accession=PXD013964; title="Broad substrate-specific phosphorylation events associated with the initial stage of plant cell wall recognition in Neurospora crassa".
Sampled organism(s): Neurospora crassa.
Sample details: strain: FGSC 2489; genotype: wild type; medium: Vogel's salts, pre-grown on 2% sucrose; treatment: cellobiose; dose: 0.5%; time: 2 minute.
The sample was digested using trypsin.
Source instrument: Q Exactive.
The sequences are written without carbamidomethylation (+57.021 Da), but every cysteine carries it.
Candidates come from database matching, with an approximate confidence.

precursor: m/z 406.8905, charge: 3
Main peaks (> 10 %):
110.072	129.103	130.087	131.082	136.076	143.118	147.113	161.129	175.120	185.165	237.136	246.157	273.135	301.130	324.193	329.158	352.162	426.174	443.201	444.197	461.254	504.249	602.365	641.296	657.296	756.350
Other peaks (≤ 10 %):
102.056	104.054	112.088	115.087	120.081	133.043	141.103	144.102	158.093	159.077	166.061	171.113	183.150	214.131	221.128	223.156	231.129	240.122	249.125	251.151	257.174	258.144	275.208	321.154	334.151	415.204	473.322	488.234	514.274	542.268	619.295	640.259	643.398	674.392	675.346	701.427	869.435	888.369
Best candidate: LVHLHNCAVR
Estimated probability: 90%
Could also be: none close
Formula: C52H87N19O13S
Calculated monoisotopic mass: 1217.6451 Da
Matched intensity: 23%
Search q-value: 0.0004
Protein match: Uncharacterized protein (NCU08599, V5IRJ0)
Location: 517-526
Neutral mass: 1217.650 Da
Order not fixed by the main ion series: L1-H3, N6-V9
Ion assignments:
m/z 175.120: y1 +R
m/z 619.295: y5
m/z 756.350: y6 +H
m/z 869.435: y7 +L
m/z 158.093: y1-NH3
m/z 488.234: y4-NH3
m/z 185.165: a2
m/z 110.072: H immonium
m/z 112.088: R-NH3 immonium
m/z 133.043: C(cam) immonium